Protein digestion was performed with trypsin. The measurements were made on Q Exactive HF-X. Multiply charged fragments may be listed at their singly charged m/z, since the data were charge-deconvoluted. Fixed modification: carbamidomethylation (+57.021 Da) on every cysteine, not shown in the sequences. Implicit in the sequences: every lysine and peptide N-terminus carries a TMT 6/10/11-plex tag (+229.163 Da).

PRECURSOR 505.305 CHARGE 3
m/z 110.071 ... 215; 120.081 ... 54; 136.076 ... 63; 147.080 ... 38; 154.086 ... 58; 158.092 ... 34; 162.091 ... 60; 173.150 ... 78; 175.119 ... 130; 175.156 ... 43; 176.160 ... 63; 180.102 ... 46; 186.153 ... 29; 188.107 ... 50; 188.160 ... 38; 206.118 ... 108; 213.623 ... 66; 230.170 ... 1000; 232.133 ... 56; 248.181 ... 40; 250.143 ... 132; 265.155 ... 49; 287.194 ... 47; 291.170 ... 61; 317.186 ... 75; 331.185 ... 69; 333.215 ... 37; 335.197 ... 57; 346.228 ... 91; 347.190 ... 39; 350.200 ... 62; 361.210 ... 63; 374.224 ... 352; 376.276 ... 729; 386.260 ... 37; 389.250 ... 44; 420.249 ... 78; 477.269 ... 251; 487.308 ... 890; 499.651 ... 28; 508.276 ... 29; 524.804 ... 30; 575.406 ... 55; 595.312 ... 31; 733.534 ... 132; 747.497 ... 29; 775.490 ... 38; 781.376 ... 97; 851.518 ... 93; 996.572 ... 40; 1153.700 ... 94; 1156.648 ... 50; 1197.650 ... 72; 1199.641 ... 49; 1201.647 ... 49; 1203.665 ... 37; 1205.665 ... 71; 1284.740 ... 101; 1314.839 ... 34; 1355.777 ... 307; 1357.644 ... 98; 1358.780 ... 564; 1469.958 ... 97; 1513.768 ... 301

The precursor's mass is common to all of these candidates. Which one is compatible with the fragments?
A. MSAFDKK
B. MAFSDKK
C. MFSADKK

MFSADKK, labeled C.

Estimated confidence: almost certain, 98%
Matched peaks: {"230.170": "intact tag", "376.276": "y1", "733.534": "y2", "781.376": "b5", "1153.700": "y6", "361.210": "b1", "120.081": "immonium F", "333.215": "a1", "595.312": "b3", "508.276": "b2"}